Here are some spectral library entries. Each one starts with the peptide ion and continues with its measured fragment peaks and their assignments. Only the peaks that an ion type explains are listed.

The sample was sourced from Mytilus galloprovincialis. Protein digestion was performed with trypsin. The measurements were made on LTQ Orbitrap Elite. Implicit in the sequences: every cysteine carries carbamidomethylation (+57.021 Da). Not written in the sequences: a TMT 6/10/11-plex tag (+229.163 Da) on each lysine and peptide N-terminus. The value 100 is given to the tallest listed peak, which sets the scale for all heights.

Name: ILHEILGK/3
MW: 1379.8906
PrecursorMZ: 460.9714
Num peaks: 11
102.05 11 immonium E
110.07 78 immonium H
230.17 28 intact tag
315.26 11 a1
343.25 47 b1
433.30 40 y2
456.34 100 b2
546.38 33 y3
565.40 11 a3
593.40 28 b3
659.46 12 y4
Match confidence: almost certain, 99%

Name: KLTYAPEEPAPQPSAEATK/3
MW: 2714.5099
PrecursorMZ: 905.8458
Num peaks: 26
198.12 16 internal PQ-CO
226.12 32 internal PQ
227.10 9 internal PE
230.17 30 intact tag
256.13 6 internal PSA
356.15 18 internal PEE
376.28 17 y1
385.17 9 internal PSAE
477.32 15 y2
548.36 23 y3
587.43 25 b1
677.40 19 y4
700.51 7 b2
748.44 15 y5
801.56 28 b3
835.47 22 y6
932.52 100 y7
936.63 28 a4
964.62 61 b4
1007.67 13 a5
1035.66 61 b5
1043.57 9 y8-NH3
1157.64 32 y9
1261.75 12 b7
1362.80 7 a8
1390.80 33 b8
Match confidence: almost certain, 99%

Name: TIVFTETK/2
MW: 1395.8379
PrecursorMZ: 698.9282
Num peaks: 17
120.08 11 immonium F
230.17 100 intact tag
303.22 29 a1
331.22 64 b1
376.28 19 y1
416.31 22 a2
444.30 54 b2
477.32 23 y2
515.38 8 a3
543.37 30 b3
606.37 8 y3
690.44 22 b4
707.41 26 y4
791.49 6 b5
854.48 34 y5
920.53 13 b6
953.55 12 y6
Match confidence: almost certain, 99%

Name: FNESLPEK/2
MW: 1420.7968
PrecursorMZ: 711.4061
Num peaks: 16
120.08 9 immonium F
230.17 100 intact tag
349.24 13 a1
376.28 22 y1
377.24 15 b1
491.28 12 b2
505.32 8 y2
592.33 20 a3
620.32 30 b3
679.36 14 a4
689.34 4 b4-H2O
707.36 21 b4
715.45 33 y4
802.48 10 y5
917.49 5 b6
1045.58 5 y7
Match confidence: almost certain, 98%